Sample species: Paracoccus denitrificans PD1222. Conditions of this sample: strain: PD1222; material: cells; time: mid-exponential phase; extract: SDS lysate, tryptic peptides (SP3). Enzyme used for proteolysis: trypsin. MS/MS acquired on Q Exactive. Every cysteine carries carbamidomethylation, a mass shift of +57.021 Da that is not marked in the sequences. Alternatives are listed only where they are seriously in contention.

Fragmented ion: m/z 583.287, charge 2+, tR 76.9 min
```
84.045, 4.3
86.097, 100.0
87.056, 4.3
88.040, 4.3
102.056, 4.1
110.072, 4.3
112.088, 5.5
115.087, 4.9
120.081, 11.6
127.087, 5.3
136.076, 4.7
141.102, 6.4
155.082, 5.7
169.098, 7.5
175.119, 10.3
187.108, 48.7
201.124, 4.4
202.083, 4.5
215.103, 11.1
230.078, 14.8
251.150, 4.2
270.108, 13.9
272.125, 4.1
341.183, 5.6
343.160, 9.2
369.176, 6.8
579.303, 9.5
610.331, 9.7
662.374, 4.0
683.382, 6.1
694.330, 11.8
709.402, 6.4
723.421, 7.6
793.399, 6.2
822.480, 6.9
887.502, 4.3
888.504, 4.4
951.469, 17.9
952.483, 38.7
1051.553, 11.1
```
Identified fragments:
| m/z | ion |
|---|---|
| 175.12 | y(1) |
| 579.30 | y(4) |
| 694.33 | y(5) |
| 793.40 | y(6) |
| 951.47 | y(8) |
| 215.10 | b(2) |
| 272.13 | b(3) |
| 88.04 | a(1) |
| 187.11 | a(2) |
| 112.09 | imm. R-NH3 |
| 120.08 | imm. F |
Possible peptides:
1) DVGTVDAFWR, 0.99
Mods: none
Formula: C53H76N14O16
Intensity explained: 31%
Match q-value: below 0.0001
From protein: Glucose-1-phosphate adenylyltransferase (glgC, A1BAE7)
Location: 267-276
Taxon: Paracoccus denitrificans
Neutral mass: 1164.559 Da
Order taken from the database: D1-V2, A7-W9